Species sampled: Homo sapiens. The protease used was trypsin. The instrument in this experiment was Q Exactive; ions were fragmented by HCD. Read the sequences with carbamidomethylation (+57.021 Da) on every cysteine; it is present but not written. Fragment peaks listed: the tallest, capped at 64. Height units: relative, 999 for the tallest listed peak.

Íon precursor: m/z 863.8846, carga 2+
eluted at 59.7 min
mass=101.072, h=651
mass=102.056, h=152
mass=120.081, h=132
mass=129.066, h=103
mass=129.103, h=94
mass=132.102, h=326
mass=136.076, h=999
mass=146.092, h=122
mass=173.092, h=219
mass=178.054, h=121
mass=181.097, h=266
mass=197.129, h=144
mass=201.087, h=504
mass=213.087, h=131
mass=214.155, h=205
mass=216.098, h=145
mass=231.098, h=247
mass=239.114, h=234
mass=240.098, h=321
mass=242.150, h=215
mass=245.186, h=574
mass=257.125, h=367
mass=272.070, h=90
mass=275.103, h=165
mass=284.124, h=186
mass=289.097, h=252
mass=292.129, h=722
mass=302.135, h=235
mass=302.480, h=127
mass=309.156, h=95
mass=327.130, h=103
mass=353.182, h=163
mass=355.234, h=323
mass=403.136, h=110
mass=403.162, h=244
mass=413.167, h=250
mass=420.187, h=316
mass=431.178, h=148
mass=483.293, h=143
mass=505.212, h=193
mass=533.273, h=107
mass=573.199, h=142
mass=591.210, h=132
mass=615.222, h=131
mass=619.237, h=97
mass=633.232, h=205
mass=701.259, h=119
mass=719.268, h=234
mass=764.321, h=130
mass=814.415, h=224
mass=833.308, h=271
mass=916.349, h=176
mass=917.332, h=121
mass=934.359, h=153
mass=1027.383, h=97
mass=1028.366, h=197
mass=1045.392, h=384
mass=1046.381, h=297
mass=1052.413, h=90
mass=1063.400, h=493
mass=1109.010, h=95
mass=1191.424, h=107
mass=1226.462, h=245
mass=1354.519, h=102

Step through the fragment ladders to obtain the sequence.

The precursor sits at m/z 863.8846 with charge 2+, so the neutral mass is 1725.755 Da.

Take a proton (1.007) as the start and read the b series from the N-terminus:
b2 201.087: +200.080 = tentatively A + E, order unknown
b3 302.135: +101.048 = T
b4 431.178: +129.043 = E
b5 591.210: +160.032 = C(+57.02)
b6 719.268: +128.058 = Q
b7 833.308: +114.040 = N
b8 934.359: +101.051 = T
b9 1063.400: +129.041 = E
b10 1226.462: +163.062 = Y
b11 1354.519: +128.057 = Q
From the final b ion to the whole peptide (MH+ minus water): 354.23 = an open gap

Sequence with mass gaps: [gap 200.080]TECQNTEYQ[gap 354.23].

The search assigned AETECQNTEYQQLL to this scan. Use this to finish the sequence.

- AE: calculated 200.080, observed 200.080
- QLL: calculated 354.227, observed 354.23
Peptide mass: 1725.752 Da (calculated).

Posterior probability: 0.99
Peak annotations:
101.072	immonium Q
102.056	immonium E
132.102	y1
136.076	immonium Y
173.092	a2
201.087	b2
213.087	internal-ET-H2O
214.155	internal-QL-CO
216.098	internal-NT
231.098	internal-ET
242.150	internal-QL
245.186	y2
257.125	internal-QQ
284.124	b3-H2O
289.097	internal-CQ
292.129	internal-YQ
302.135	b3
355.234	y3-H2O
413.167	b4-H2O
420.187	internal-YQQ
431.178	b4
483.293	y4-H2O
533.273	internal-YQQL
573.199	b5-H2O
591.210	b5
701.259	b6-H2O
719.268	b6
833.308	b7
916.349	b8-H2O
917.332	b8-NH3
934.359	b8
1045.392	b9-H2O
1046.381	b9-NH3
1063.400	b9
1226.462	b10
1354.519	b11